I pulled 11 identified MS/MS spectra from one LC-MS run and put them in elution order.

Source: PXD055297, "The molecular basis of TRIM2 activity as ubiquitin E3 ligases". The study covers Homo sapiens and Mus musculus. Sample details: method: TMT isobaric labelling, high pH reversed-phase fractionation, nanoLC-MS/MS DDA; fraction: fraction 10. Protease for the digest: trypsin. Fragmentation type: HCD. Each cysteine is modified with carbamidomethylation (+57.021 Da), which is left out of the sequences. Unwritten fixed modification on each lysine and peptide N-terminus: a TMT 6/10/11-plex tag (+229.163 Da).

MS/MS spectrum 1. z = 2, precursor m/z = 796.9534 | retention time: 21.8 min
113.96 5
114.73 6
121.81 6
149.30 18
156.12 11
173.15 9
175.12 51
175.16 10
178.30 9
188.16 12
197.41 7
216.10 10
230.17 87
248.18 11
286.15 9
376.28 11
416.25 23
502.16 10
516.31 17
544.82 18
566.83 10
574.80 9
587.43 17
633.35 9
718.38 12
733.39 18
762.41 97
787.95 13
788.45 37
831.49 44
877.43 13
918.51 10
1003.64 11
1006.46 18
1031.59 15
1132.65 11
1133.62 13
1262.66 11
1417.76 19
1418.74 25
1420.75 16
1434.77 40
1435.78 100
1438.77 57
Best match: KEDSLTASQR (confidence 0.99)
Precursor error: -0.8 ppm
Ion assignments: 175.12 is y1+, 230.17 is intact tag, 286.15 is y2-NH3+, 516.31 is b5++, 566.83 is b6++, 587.43 is b1+, 762.41 is y7+, 787.95 is precursor-H2O++, 788.45 is precursor-NH3++, 831.49 is b3+, 877.43 is y8+, 918.51 is b4+, 1006.46 is y9+, 1031.59 is b5+, 1132.65 is b6+

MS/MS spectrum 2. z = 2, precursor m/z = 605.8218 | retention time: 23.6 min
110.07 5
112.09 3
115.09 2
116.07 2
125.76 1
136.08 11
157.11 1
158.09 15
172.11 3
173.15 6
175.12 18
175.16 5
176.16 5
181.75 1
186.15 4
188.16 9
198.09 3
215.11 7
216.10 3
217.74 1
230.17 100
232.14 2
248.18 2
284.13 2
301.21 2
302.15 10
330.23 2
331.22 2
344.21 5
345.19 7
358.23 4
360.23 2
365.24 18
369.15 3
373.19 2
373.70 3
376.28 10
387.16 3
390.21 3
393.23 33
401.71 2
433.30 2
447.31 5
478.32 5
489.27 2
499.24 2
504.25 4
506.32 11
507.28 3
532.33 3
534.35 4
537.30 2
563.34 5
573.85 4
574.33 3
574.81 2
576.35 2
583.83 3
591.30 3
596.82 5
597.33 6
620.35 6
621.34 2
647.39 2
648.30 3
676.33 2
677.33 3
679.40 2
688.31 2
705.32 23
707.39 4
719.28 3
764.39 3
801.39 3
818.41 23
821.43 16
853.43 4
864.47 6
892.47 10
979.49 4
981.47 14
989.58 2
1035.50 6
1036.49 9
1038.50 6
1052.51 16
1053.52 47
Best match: YLGGSGGASGR (confidence 0.99)
Precursor error: -1.2 ppm
Ion assignments: 112.09 is imm. R-NH3, 136.08 is imm. Y, 157.11 is y1-H2O+, 158.09 is y1-NH3+, 175.12 is y1+, 198.09 is int(GAS-H2O), 215.11 is y2-NH3+, 216.10 is int(GAS), 230.17 is intact tag, 232.14 is y2+, 302.15 is y3-NH3+, 365.24 is a1+, 373.19 is y4-NH3+, 390.21 is y4+, 393.23 is b1+, 478.32 is a2+, 504.25 is y6+, 506.32 is b2+, 563.34 is b3+, 596.82 is precursor-H2O++, 620.35 is b4+, 648.30 is y8+, 679.40 is a5+, 688.31 is y9-NH3+, 705.32 is y9+, 707.39 is b5+, 801.39 is y10-NH3+, 818.41 is y10+, 821.43 is b7+, 864.47 is a8+, 892.47 is b8+, 979.49 is b9+

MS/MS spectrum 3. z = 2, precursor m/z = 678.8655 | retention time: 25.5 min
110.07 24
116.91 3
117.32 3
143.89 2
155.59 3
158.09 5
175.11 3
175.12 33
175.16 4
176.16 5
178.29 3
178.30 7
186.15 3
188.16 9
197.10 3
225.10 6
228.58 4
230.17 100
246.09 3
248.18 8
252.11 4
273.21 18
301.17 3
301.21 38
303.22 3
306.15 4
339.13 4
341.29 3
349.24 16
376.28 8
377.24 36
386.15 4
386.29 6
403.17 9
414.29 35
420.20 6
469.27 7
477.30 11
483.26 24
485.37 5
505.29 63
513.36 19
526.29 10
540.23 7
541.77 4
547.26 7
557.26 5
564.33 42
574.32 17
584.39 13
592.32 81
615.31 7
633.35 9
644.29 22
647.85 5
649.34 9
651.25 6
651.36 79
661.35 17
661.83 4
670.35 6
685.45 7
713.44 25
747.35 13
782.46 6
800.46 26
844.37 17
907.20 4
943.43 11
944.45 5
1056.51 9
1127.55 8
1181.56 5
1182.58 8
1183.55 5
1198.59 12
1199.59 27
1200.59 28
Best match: ALVAESHNMR (confidence 0.99)
Precursor error: -1.3 ppm
Ion assignments: 110.07 is imm. H, 158.09 is y1-NH3+, 175.12 is y1+, 230.17 is intact tag, 273.21 is a1+, 301.21 is b1+, 306.15 is y2+, 386.29 is a2+, 403.17 is y3-NH3+, 414.29 is b2+, 420.20 is y3+, 469.27 is b7++, 485.37 is a3+, 513.36 is b3+, 526.29 is b8++, 540.23 is y4-NH3+, 557.26 is y4+, 584.39 is b4+, 644.29 is y5+, 670.35 is precursor-NH3++, 713.44 is b5+, 782.46 is b6-H2O+, 800.46 is b6+, 844.37 is y7+, 943.43 is y8+, 1056.51 is y9+

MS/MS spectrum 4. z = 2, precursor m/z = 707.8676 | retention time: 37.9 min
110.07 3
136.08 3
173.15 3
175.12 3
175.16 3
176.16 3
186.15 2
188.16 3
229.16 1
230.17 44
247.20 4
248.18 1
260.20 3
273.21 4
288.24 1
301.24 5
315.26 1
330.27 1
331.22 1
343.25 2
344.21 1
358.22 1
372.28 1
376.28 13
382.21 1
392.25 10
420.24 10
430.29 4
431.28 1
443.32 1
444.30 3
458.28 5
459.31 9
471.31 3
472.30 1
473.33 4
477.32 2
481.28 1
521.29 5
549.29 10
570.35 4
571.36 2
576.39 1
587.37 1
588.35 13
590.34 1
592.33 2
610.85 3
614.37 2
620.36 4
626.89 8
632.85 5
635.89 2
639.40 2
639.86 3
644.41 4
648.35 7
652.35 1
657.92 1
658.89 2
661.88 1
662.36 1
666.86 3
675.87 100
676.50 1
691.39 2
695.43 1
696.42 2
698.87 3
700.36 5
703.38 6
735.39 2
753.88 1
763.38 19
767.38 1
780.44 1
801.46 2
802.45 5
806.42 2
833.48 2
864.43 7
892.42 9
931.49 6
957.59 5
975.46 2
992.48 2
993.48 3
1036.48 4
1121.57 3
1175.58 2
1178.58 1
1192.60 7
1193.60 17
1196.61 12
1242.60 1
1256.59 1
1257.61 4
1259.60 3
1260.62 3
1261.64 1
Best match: IM[+15.9949]GTDEM[+15.9949]K (confidence 0.90)
Precursor error: -3.0 ppm
Ion assignments: 230.17 is intact tag, 315.26 is a1+, 343.25 is b1+, 376.28 is y1+, 459.31 is y2-CH4SO+, 588.35 is y3-CH4SO+, 620.36 is a4+, 648.35 is b4+, 652.35 is y3+, 675.87 is precursor-CH4SO++, 698.87 is precursor-H2O++, 703.38 is y4-CH4SO+, 735.39 is a5+, 763.38 is b5+, 767.38 is y4+, 864.43 is a6+, 892.42 is b6+, 975.46 is b7-CH4SO+

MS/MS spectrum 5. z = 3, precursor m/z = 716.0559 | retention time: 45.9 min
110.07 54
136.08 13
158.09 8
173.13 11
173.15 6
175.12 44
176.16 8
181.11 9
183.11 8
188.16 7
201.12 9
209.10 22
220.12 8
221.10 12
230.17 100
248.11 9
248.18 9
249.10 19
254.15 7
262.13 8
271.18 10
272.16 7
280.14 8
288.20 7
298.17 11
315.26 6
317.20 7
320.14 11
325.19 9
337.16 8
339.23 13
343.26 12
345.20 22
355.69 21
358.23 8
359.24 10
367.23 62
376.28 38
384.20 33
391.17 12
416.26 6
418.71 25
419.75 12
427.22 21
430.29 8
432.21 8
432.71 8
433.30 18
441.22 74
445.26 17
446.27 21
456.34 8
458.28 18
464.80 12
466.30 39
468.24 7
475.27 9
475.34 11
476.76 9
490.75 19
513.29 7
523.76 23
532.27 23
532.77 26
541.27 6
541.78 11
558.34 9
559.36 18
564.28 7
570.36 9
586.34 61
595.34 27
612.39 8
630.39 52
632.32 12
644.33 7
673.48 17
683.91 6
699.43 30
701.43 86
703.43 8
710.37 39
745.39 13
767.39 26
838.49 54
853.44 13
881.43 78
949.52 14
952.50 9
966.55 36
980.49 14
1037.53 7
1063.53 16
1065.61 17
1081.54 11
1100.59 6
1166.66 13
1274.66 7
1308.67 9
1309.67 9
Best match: HVEDGNVTVQHAALSALR (confidence 0.99)
Precursor error: -1.6 ppm
Ion assignments: 110.07 is imm. H, 158.09 is y1-NH3+, 173.13 is int(VT-CO), 175.12 is y1+, 181.11 is int(HA-CO), 183.11 is int(VT-H2O), 201.12 is int(VT), 209.10 is int(HA), 230.17 is intact tag, 271.18 is y2-NH3+, 280.14 is int(HAA), 288.20 is y2+, 298.17 is b3++, 339.23 is a1+, 355.69 is b4++, 359.24 is y3+, 367.23 is b1+, 384.20 is b5++, 419.75 is y8++, 432.21 is b6-H2O++, 432.71 is b6-H2O++ isotope, 441.22 is b6++, 446.27 is y4+, 466.30 is b2+, 475.27 is y9-NH3++, 490.75 is b7++, 532.27 is b8-H2O++, 532.77 is b8-H2O++ isotope, 541.27 is b8++, 559.36 is y5+, 595.34 is b3+, 630.39 is y6+, 701.43 is y7+, 710.37 is b4+, 767.39 is b5+, 838.49 is y8+, 853.44 is a6+, 881.43 is b6+, 949.52 is y9-NH3+, 952.50 is a7+, 966.55 is y9+, 980.49 is b7+, 1063.53 is b8-H2O+, 1065.61 is y10+, 1081.54 is b8+, 1166.66 is y11+, 1308.67 is b10+, 1309.67 is b10+ isotope

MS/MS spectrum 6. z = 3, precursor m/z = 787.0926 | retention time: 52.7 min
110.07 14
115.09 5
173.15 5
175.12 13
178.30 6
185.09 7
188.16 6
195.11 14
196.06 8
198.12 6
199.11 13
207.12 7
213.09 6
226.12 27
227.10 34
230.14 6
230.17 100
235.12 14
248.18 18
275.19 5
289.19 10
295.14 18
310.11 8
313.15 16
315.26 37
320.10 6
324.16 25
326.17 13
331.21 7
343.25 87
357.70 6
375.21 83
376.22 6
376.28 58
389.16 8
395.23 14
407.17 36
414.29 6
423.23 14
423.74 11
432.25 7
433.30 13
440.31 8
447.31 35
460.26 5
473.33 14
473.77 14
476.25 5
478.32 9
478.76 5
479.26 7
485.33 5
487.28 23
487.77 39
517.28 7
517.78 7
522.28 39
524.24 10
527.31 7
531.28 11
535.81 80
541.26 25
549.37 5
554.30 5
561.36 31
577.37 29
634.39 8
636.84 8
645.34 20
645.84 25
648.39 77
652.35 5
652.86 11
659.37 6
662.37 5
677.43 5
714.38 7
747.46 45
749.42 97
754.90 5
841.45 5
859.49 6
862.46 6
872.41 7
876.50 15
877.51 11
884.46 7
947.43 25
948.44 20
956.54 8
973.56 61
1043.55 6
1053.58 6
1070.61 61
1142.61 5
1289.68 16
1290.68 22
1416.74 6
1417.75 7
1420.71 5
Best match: IPHGDPQSLDPPEVSNAK (confidence 0.99)
Precursor error: -1.1 ppm
Ion assignments: 110.07 is imm. H, 185.09 is int(DP-CO), 195.11 is int(PP), 198.12 is int(PQ-CO), 199.11 is int(PE-CO), 207.12 is int(PH-CO), 213.09 is int(DP), 226.12 is int(PQ), 227.10 is int(PE), 230.17 is intact tag, 235.12 is int(PH), 289.19 is b3++, 295.14 is int(PQS-H2O), 310.11 is int(HGD), 313.15 is int(PQS), 315.26 is a1+, 324.16 is int(PPE), 326.17 is int(LDP), 343.25 is b1+, 375.21 is b5++, 376.28 is y1+, 407.17 is int(PHGD), 423.23 is int(LDPP), 423.74 is b6++, 440.31 is b2+, 447.31 is y2+, 478.76 is b7-H2O++, 487.28 is y7++, 522.28 is b8-H2O++, 531.28 is b8++, 535.81 is y8++, 541.26 is int(PQSLD), 549.37 is a3+, 561.36 is y3+, 577.37 is b3+, 634.39 is b4+, 645.34 is b10++, 645.84 is b10++ isotope, 648.39 is y4+, 747.46 is y5+, 749.42 is b5+, 876.50 is y6+, 956.54 is y7-NH3+, 973.56 is y7+, 1043.55 is b8-H2O+, 1053.58 is y8-NH3+, 1070.61 is y8+, 1289.68 is b10+, 1290.68 is b10+ isotope

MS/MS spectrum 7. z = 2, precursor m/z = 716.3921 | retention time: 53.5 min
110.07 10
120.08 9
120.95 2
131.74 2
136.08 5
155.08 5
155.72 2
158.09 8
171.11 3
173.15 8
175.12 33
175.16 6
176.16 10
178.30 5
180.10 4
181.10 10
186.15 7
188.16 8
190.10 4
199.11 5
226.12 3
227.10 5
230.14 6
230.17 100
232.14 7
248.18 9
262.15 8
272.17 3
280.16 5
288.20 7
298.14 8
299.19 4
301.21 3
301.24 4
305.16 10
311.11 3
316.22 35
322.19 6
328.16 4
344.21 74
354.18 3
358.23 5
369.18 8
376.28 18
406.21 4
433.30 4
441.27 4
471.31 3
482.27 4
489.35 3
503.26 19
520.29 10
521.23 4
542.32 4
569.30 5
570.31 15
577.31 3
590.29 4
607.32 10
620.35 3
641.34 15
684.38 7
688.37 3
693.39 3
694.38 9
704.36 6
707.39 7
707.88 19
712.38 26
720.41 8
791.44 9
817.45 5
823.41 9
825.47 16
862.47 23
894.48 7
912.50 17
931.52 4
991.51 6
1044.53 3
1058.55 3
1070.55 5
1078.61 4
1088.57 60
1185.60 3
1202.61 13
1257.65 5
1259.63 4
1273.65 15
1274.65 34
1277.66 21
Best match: NPEAALSPTFR (confidence 0.99)
Precursor error: -1.7 ppm
Ion assignments: 120.08 is imm. F, 158.09 is y1-NH3+, 171.11 is int(PT-CO), 175.12 is y1+, 181.10 is int(PT-H2O), 199.11 is int(PT), 227.10 is int(PE), 230.17 is intact tag, 298.14 is int(PEA), 305.16 is y2-NH3+, 316.22 is a1+, 322.19 is y2+, 344.21 is b1+, 369.18 is int(PEAA), 406.21 is y3-NH3+, 441.27 is b2+, 503.26 is y4-NH3+, 520.29 is y4+, 570.31 is b3+, 590.29 is y5-NH3+, 607.32 is y5+, 641.34 is b4+, 707.39 is precursor-H2O++, 707.88 is precursor-NH3++, 712.38 is b5+, 720.41 is y6+, 791.44 is y7+, 825.47 is b6+, 862.47 is y8+, 894.48 is b7-H2O+, 912.50 is b7+, 991.51 is y9+, 1070.55 is y10-H2O+, 1088.57 is y10+, 1257.65 is b10+

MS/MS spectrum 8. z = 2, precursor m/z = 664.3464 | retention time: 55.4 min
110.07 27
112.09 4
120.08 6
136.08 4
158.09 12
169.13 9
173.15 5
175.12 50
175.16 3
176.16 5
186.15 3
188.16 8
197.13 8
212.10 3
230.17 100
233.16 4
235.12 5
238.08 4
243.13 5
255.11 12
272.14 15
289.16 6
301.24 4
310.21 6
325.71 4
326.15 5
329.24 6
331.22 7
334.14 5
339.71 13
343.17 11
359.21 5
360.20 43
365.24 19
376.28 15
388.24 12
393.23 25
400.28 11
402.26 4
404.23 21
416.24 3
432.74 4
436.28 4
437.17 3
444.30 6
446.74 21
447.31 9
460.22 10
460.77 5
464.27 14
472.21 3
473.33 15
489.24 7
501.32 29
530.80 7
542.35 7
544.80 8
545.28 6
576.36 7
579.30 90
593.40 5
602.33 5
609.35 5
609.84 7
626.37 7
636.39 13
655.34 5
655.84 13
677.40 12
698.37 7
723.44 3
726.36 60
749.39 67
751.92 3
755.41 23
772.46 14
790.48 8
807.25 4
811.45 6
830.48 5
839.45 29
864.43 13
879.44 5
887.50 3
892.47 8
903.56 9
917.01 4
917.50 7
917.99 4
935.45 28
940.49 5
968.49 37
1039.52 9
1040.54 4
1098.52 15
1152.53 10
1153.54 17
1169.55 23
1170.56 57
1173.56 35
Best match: YADFIEANR (confidence 0.99)
Precursor error: +0.9 ppm
Ion assignments: 112.09 is imm. R-NH3, 120.08 is imm. F, 136.08 is imm. Y, 158.09 is y1-NH3+, 175.12 is y1+, 230.17 is intact tag, 243.13 is int(IE), 272.14 is y2-NH3+, 289.16 is y2+, 334.14 is int(ADF), 343.17 is y3-NH3+, 360.20 is y3+, 365.24 is a1+, 393.23 is b1+, 436.28 is a2+, 464.27 is b2+, 472.21 is y4-NH3+, 489.24 is y4+, 579.30 is b3+, 602.33 is y5+, 655.34 is precursor-H2O++, 655.84 is precursor-NH3++, 698.37 is a4+, 726.36 is b4+, 749.39 is y6+, 811.45 is a5+, 839.45 is b5+, 864.43 is y7+, 935.45 is y8+, 940.49 is a6+, 968.49 is b6+, 1039.52 is b7+

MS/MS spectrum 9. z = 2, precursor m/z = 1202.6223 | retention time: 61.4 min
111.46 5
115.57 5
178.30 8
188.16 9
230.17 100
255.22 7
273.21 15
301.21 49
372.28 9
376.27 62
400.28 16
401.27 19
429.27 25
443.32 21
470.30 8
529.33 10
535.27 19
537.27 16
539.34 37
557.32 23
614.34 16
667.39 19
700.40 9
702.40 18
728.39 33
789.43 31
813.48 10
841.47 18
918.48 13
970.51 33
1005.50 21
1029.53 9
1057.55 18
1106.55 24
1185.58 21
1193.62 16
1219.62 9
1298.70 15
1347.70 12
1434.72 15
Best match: AQQGNLESQLTSESYYK (confidence 0.99)
Precursor error: -1.0 ppm
Ion assignments: 230.17 is intact tag, 273.21 is a1+, 301.21 is b1+, 376.27 is y1+, 401.27 is a2+, 429.27 is b2+, 529.33 is a3+, 539.34 is y2+, 557.32 is b3+, 614.34 is b4+, 702.40 is y3+, 728.39 is b5+, 789.43 is y4+, 841.47 is b6+, 918.48 is y5+, 970.51 is b7+, 1005.50 is y6+, 1057.55 is b8+, 1106.55 is y7+, 1193.62 is precursor-H2O++, 1298.70 is b10+, 1347.70 is y9+, 1434.72 is y10+

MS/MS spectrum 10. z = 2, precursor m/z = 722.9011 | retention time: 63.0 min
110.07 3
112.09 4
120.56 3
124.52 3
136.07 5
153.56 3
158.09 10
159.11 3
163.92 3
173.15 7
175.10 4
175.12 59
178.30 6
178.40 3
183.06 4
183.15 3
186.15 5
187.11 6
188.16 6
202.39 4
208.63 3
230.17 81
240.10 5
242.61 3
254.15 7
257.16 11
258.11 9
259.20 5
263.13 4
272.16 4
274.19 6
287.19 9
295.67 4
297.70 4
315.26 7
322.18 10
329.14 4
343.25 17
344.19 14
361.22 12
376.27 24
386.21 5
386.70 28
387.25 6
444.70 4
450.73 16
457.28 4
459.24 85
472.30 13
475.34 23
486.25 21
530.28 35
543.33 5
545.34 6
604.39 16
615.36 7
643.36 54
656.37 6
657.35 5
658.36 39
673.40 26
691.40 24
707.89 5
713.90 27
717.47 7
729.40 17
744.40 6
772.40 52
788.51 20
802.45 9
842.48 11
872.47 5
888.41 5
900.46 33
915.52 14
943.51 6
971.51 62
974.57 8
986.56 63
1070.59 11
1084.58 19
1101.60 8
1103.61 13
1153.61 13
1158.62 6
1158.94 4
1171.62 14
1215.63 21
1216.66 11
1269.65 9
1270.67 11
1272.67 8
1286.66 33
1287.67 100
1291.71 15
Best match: GGDALEQALSVR (confidence 0.99)
Precursor error: -0.6 ppm
Ion assignments: 112.09 is imm. R-NH3, 158.09 is y1-NH3+, 159.11 is int(SV-CO), 175.12 is y1+, 187.11 is int(SV), 230.17 is intact tag, 240.10 is int(EQ-H2O), 254.15 is int(ALS-H2O), 257.16 is y2-NH3+, 258.11 is int(EQ), 259.20 is a1+, 272.16 is int(ALS), 274.19 is y2+, 287.19 is b1+, 329.14 is int(EQA), 344.19 is y3-NH3+, 361.22 is y3+, 457.28 is y4-NH3+, 459.24 is b3+, 530.28 is b4+, 545.34 is y5+, 615.36 is a5+, 643.36 is b5+, 656.37 is y6-NH3+, 673.40 is y6+, 713.90 is precursor-H2O++, 744.40 is a6+, 772.40 is b6+, 802.45 is y7+, 872.47 is a7+, 900.46 is b7+, 915.52 is y8+, 971.51 is b8+, 986.56 is y9+, 1084.58 is b9+, 1101.60 is y10+, 1153.61 is b10-H2O+, 1158.62 is y11+, 1171.62 is b10+, 1270.67 is b11+

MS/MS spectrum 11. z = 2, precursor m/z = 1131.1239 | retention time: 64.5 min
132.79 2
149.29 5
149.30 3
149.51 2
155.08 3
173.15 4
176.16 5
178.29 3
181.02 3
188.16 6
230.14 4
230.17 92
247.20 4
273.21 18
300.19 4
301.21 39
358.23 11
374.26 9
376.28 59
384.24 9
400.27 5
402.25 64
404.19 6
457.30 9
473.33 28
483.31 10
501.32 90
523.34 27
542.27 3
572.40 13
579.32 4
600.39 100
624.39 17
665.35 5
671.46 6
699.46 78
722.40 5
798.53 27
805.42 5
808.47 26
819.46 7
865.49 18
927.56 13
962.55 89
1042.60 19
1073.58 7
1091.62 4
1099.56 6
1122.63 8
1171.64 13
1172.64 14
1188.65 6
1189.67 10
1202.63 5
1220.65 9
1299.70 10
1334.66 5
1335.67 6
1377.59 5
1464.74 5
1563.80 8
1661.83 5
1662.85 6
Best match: ATVVVVEDEQPGPSTFK (confidence 0.99)
Precursor error: -1.1 ppm
Ion assignments: 155.08 is int(PG), 230.17 is intact tag, 273.21 is a1+, 300.19 is int(TVV), 301.21 is b1+, 374.26 is a2+, 376.28 is y1+, 384.24 is b2-H2O+, 402.25 is b2+, 473.33 is a3+, 483.31 is b3-H2O+, 501.32 is b3+, 523.34 is y2+, 572.40 is a4+, 600.39 is b4+, 624.39 is y3+, 671.46 is a5+, 699.46 is b5+, 798.53 is b6+, 808.47 is y5+, 865.49 is y6+, 962.55 is y7+, 1042.60 is b8+, 1073.58 is y8-NH3+, 1171.64 is b9+, 1172.64 is b9+ isotope, 1202.63 is y9-NH3+, 1299.70 is b10+